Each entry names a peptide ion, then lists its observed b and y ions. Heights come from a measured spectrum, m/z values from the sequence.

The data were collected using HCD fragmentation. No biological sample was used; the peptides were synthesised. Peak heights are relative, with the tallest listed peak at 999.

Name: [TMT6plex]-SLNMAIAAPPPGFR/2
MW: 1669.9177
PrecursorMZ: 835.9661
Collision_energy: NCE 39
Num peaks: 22
175.119 360 y1
317.202 769 b1
322.187 30 y2
371.206 60 y7++
379.209 30 y3
476.262 160 y4
544.329 749 b3
573.314 190 y5
670.367 999 y6
675.370 549 b4
741.404 260 y7
746.407 989 b5
812.441 410 y8
859.491 500 b6
925.525 250 y9
930.528 519 b7
996.562 260 y10
1001.565 420 b8
1127.603 150 y11
1241.646 180 y12
1354.730 100 y13
1496.813 40 b13

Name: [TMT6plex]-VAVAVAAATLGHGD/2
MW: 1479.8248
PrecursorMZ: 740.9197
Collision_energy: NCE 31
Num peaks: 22
328.125 999 y3
329.239 320 b1
385.147 699 y4
400.276 190 b2
498.231 290 y5
499.344 300 b3
570.381 290 b4
599.278 180 y6
645.890 779 b12++
669.450 490 b5
670.315 110 y7
674.401 709 b13++
811.524 480 b7
812.390 100 y9
882.561 509 b8
911.458 60 y10
982.495 80 y11
983.609 390 b9
1081.564 60 y12
1096.693 60 b10
1152.601 150 y13
1153.714 609 b11

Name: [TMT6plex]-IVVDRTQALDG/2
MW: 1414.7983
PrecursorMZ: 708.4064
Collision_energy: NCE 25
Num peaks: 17
191.066 10 y2
304.150 10 y3
343.254 130 b1
375.187 10 y4
406.763 20 b5++
442.323 40 b2
457.287 20 b6++
521.316 50 b7++
541.391 30 b3
556.835 40 b8++
613.377 170 b9++
656.418 100 b4
670.890 999 b10++
760.395 100 y7
875.422 20 y8
974.490 30 y9
1073.559 80 y10

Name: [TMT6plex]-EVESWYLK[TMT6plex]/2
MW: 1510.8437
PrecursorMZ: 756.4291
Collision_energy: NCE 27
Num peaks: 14
359.213 929 b1
376.276 999 y1
458.281 500 b2
489.360 559 y2
587.324 749 b3
652.423 519 y3
674.356 390 b4
838.502 240 y4
860.435 280 b5
925.534 410 y5
1023.498 280 b6
1054.577 260 y6
1136.583 200 b7
1153.646 270 y7

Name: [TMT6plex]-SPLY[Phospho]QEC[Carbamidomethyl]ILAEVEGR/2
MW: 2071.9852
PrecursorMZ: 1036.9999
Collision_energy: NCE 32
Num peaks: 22
175.119 160 y1
232.140 290 y2
317.202 999 b1
361.183 150 y3
460.251 200 y4
527.339 130 b3
589.294 110 y5
660.331 240 y6
770.369 120 b4
773.415 160 y7
878.902 90 y14++
886.499 40 y8
898.427 50 b5
1027.470 130 b6
1046.530 110 y9
1175.573 70 y10
1300.585 70 b8
1303.631 90 y11
1413.669 100 b9
1546.661 50 y12
1613.748 50 b11
1756.798 220 y14

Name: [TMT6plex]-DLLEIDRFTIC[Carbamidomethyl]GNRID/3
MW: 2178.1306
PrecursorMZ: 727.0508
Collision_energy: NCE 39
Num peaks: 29
134.045 40 y1
247.129 60 y2
345.197 609 b1
403.230 30 y3
458.281 500 b2
517.273 30 y4
542.814 280 b7++
571.365 539 b3
574.294 210 y5
616.348 60 b8++
626.317 669 y10++
666.872 240 b9++
683.830 60 y11++
700.408 999 b4
723.414 190 b10++
734.325 430 y6
740.372 250 y12++
803.429 190 b11++
804.894 50 y13++
813.492 210 b5
831.940 100 b12++
847.409 230 y7
861.436 130 y14++
888.961 300 b13++
917.978 380 y15++
928.519 400 b6
948.457 280 y8
967.012 40 b14++
1095.525 210 y9

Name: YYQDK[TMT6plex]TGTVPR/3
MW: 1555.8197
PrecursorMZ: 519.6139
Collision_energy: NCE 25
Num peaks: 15
175.119 20 y1
272.172 40 y2
327.134 160 b2
371.240 30 y3
455.193 40 b3
464.242 90 b5++
472.288 70 y4
494.311 140 y7++
514.766 40 b6++
529.309 230 y5
551.825 430 y8++
570.219 20 b4
615.854 999 y9++
630.357 230 y6
697.385 200 y10++

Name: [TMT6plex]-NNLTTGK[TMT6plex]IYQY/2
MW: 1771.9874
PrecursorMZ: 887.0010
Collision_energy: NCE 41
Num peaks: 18
182.081 40 y1
310.140 20 y2
344.213 679 b1
458.256 999 b2
571.340 569 b3
594.361 529 b7++
650.903 130 b8++
672.388 460 b4
732.435 90 b9++
773.435 190 b5
796.464 30 b10++
830.457 290 b6
943.545 60 y5
1000.567 110 y6
1101.614 90 y7
1187.715 40 b7
1202.662 70 y8
1315.746 30 y9

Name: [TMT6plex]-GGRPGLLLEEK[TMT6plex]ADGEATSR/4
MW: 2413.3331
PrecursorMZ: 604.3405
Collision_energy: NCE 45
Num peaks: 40
175.119 539 y1
250.661 190 b3++
262.151 90 y2
287.192 40 b1
327.698 60 b5++
344.213 60 b2
363.199 30 y3
384.240 50 b6++
434.236 320 y4
440.782 110 b7++
497.324 80 b8++
500.314 50 b3
536.999 80 b11+++
560.678 40 b12+++
561.845 200 b9++
563.278 30 y5
582.315 80 y9++
599.021 270 b13+++
618.028 90 b14+++
620.300 999 y6
626.367 160 b10++
646.836 70 y10++
654.388 30 b5
661.042 150 b15+++
684.721 40 b16+++
711.357 140 y11++
735.327 160 y7
747.414 60 b18+++
767.473 20 b6
767.899 150 y12++
806.364 230 y8
824.441 70 y13++
880.557 40 b7
880.983 30 y14++
898.028 20 b13++
926.538 20 b14++
958.020 50 y16++
991.060 30 b15++
1122.683 60 b9
1251.726 70 b10

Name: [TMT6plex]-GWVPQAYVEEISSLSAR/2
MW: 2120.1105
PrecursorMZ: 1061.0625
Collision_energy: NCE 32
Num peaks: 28
175.119 150 y1
246.156 20 y2
287.192 210 b1
333.188 20 y3
446.272 50 y4
473.271 789 b2
533.304 30 y5
572.339 769 b3
620.336 40 y6
733.420 100 y7
775.396 20 y14++
797.451 60 b5
862.463 90 y8
868.488 100 b6
991.505 80 y9
1031.551 90 b7
1090.574 90 y10
1130.620 50 b8
1253.637 130 y11
1259.662 40 b9
1324.674 110 y12
1388.705 50 b10
1452.733 60 y13
1501.789 20 b11
1549.786 999 y14
1648.854 100 y15
1834.933 30 y16
1947.006 30 b16

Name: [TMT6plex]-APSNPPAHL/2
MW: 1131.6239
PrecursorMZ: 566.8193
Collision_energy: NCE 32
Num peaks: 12
269.161 599 y2
301.207 200 b1
340.198 20 y3
437.251 100 y4
485.292 60 b3
501.272 450 b8++
534.303 460 y5
599.335 999 b4
648.346 10 y6
696.388 80 b5
832.431 70 y8
864.478 559 b7

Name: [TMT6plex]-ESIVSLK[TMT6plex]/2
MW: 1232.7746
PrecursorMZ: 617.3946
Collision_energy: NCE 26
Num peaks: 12
359.213 569 b1
376.276 579 y1
446.245 180 b2
489.360 300 y2
559.329 839 b3
576.392 849 y3
658.397 689 b4
675.460 999 y4
745.429 290 b5
788.544 130 y5
858.513 130 b6
875.576 659 y6

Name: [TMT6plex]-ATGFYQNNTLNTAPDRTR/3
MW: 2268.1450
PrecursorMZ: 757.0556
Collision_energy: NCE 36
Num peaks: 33
175.119 290 y1
216.638 935 y3++
276.167 161 y2
301.207 226 b1
322.677 129 y5++
358.196 129 y6++
402.255 129 b2
408.720 64 y7++
432.268 226 y3
459.276 226 b3
465.741 64 y8++
522.283 97 y9++
572.807 64 y10++
606.345 999 b4
629.829 64 y11++
644.347 129 y5
686.850 64 y12++
715.385 64 y6
750.879 32 y13++
769.408 612 b5
816.432 64 y7
832.411 32 y14++
897.467 451 b6
930.475 97 y8
934.456 64 y16++
984.980 161 y17++
997.500 32 b16++
1011.510 226 b7
1043.559 64 y9
1048.024 161 b17++
1125.553 129 b8
1226.600 97 b9
1339.684 32 b10